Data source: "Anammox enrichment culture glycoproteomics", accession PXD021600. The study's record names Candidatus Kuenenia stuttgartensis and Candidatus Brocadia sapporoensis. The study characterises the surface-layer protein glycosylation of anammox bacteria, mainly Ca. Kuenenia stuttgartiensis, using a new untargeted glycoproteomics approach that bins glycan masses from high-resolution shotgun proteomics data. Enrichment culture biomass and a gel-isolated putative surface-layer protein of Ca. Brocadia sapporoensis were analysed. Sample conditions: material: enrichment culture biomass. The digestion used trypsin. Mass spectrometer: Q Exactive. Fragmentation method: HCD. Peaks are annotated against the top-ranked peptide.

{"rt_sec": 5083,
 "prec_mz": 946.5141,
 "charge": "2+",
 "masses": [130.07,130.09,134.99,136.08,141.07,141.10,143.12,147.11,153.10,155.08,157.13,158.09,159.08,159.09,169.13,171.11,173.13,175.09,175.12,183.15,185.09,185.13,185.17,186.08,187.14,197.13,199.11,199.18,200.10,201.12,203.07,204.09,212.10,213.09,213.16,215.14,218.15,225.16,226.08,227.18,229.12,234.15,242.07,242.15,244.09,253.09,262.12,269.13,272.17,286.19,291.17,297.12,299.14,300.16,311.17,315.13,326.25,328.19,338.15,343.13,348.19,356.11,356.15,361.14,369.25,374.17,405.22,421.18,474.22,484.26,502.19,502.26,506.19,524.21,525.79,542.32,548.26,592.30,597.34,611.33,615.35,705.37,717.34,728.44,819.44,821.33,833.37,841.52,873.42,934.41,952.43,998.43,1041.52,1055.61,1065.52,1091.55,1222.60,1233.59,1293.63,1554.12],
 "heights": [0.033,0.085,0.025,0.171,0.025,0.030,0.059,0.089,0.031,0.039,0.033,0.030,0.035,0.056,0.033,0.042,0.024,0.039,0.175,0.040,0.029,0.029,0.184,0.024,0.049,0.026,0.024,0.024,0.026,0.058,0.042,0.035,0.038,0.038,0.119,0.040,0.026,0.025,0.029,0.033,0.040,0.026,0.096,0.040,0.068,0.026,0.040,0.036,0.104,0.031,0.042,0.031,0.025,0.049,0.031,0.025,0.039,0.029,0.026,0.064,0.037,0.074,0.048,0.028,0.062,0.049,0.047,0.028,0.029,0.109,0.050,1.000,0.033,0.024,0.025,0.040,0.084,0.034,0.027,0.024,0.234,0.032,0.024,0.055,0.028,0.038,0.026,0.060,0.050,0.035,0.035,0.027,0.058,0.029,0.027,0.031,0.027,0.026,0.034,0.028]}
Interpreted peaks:
- y1 +K, 147.11
- y2 +S, 234.15
- y3 +G, 291.17
- y4 +G, 348.19
- y5 +G, 405.22
- y6 +P, 502.26
- y7 +I, 615.35
- y8 +I, 728.44
- y9 +L, 841.52
- y11 +DV, 1055.61
- b2 +LV, 213.16
- b9, 952.43
- y1-NH3, 130.09
- y6-H2O, 484.26
- y7-H2O, 597.34
- b9-H2O, 934.41
- a2, 185.17
- internal GT-H2O, 141.07
- internal PG, 155.08
- internal GT, 159.08
- internal LI-CO, 199.18
- internal SD, 203.07
- internal PGG, 212.10
- internal LI, 227.18
- internal PGGG, 269.13
- internal VLI, 326.25
- internal DVL, 328.19
- internal SDGT, 361.14
- Imm-Y, 136.08
Plausible peptides:
- LVSDGTYTDVLIIPGGGSK 90%
Mods: none
Elemental formula: C84H138N20O29
Calculated monoisotopic mass: 1890.9939 Da
Bond coverage: 12 of 18
Protein match: Beta-ketoacyl-[acyl-carrier-protein] synthase III (fabH, Q1PYH3)
Organism: Kuenenia stuttgartiensis
Stretches of unproven order: L1-V2, S3-T8